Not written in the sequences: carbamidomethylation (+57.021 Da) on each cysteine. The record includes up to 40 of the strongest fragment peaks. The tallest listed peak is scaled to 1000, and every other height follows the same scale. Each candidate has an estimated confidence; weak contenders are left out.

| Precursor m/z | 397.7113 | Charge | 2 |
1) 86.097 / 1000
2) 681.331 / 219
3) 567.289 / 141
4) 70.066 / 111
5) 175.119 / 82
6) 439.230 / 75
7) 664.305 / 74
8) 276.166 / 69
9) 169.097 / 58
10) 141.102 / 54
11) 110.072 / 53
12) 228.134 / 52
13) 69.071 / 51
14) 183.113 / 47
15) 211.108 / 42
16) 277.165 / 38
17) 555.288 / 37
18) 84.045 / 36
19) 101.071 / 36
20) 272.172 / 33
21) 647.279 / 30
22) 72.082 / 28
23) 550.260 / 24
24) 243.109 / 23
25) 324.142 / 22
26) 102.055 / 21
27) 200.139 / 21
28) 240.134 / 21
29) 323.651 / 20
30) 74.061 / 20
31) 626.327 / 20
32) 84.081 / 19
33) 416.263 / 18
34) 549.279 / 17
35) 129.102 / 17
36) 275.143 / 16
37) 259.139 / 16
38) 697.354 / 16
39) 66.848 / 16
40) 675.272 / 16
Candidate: PAAPGEPR 75% / anything else 25%
Neutral mass: 793.408 Da
Peak identities:
y1 175.119
y2 272.172
y5 555.288
y6 626.327
b2 169.097
b3 240.134
a2 141.102
imm P 70.066
imm E-H2O 84.045
imm E 102.055

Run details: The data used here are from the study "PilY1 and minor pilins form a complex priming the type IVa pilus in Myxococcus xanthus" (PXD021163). Origin (species): Myxococcus xanthus DK 1622. The protease here was trypsin. The instrument in this experiment was Q Exactive.